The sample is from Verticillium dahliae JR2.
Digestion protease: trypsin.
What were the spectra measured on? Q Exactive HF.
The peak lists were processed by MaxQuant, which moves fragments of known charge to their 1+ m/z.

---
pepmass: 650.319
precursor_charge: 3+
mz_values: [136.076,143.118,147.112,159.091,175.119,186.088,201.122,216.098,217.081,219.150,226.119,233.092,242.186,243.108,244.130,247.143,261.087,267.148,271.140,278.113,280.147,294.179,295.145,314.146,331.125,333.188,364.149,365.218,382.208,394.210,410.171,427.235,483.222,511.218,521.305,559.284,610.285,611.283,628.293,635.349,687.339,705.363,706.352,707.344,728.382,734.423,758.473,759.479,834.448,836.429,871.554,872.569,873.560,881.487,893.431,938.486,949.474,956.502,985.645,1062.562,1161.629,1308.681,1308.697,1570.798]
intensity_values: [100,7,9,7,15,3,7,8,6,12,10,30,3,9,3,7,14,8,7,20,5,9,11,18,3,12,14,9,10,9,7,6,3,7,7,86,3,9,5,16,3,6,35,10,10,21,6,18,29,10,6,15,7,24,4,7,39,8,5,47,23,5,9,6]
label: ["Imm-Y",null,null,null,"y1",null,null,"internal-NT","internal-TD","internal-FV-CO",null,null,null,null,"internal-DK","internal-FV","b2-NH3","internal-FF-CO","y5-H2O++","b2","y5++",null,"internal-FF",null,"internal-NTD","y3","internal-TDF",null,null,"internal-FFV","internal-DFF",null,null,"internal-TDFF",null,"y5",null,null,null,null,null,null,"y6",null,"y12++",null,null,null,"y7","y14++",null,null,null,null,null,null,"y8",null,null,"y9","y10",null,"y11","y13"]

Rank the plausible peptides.
YNTDFFVLDKFPESAR (firm)

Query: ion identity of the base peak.
It is Imm-Y at m/z 136.076: the immonium ion of tyrosine.

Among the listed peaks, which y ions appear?
y1, y3, y5, y6, y7, y8, y9, y10, y11, y12, y13 and y14.